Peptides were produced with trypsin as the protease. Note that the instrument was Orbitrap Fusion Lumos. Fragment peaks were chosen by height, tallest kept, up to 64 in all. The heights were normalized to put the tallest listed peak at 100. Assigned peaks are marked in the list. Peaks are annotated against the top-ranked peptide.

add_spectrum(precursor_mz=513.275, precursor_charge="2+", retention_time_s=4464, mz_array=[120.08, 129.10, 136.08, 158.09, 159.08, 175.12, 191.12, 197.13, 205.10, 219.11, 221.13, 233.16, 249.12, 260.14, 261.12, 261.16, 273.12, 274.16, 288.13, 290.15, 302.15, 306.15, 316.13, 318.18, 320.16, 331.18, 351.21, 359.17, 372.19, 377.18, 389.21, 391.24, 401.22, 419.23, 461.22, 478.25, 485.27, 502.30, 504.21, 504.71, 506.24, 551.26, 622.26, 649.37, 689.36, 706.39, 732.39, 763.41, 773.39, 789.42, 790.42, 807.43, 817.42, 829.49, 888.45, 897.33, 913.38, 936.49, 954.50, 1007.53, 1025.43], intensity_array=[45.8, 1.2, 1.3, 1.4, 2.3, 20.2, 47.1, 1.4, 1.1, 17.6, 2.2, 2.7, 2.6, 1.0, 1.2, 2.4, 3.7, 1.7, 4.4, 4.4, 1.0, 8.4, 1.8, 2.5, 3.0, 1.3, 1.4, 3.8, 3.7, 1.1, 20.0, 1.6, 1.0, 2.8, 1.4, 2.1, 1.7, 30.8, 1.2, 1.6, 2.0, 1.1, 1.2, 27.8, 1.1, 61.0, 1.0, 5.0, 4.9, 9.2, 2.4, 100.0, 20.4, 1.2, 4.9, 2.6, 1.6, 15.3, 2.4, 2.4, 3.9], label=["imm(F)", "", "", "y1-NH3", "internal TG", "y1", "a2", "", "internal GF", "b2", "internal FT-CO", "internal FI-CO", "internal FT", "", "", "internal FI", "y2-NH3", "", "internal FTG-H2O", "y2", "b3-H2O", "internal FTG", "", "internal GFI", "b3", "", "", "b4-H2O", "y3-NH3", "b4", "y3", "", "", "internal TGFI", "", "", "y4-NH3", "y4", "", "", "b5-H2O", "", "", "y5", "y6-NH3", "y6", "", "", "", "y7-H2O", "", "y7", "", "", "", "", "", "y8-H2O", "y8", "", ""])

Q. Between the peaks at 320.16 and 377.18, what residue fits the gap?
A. Observed difference: 57.02. Matching residue: glycine (G). Residue mass: 57.02.

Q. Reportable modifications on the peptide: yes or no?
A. No modification to report.

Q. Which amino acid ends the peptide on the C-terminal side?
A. R, that is, arginine.

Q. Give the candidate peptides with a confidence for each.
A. AFTGFIVDR
Confidence in the match: 99%

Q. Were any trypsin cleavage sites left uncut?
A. There are none.

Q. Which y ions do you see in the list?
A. y1, y2, y3, y4, y5, y6, y7 and y8.

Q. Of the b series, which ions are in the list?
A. b2, b3 and b4.

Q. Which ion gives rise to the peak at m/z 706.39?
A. The peak at m/z 706.39 belongs to y6, i.e. the last 6 residues (GFIVDR), charge 1+.